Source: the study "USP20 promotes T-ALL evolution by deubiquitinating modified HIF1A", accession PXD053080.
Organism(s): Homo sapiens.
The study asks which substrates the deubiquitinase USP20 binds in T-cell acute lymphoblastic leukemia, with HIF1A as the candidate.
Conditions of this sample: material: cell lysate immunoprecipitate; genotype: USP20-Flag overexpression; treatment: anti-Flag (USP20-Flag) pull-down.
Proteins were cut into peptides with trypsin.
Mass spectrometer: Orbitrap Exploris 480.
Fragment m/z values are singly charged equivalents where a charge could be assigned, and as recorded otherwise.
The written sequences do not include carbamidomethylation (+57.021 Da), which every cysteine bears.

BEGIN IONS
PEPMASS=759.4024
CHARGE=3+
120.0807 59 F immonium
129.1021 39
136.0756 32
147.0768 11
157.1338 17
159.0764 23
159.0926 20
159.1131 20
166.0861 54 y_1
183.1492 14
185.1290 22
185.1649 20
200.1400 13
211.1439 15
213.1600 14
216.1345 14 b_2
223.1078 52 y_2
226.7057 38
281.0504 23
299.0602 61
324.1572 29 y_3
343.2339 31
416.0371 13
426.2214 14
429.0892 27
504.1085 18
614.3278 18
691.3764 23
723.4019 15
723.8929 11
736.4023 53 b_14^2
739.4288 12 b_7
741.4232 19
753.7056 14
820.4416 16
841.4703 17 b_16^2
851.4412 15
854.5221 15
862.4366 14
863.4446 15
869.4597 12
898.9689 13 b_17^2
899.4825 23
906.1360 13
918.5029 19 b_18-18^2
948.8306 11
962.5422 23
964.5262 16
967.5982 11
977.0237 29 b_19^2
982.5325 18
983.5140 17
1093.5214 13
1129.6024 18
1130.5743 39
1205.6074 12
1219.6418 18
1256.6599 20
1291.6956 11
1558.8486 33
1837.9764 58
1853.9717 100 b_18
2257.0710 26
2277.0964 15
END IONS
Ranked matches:
  SKPIIAEPEIHGAQPLDGVTGF, fairly confident
Mods: none; Formula: C103H162N26O32; Monoisotopic mass: 2275.1848 Da; Precursor error: +0.2 ppm; Cleavages seen: 9 of 21; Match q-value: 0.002; Protein: TGF-beta-activated kinase 1 and MAP3K7-binding protein 1 (TAB1, Q15750); Taxon: Homo sapiens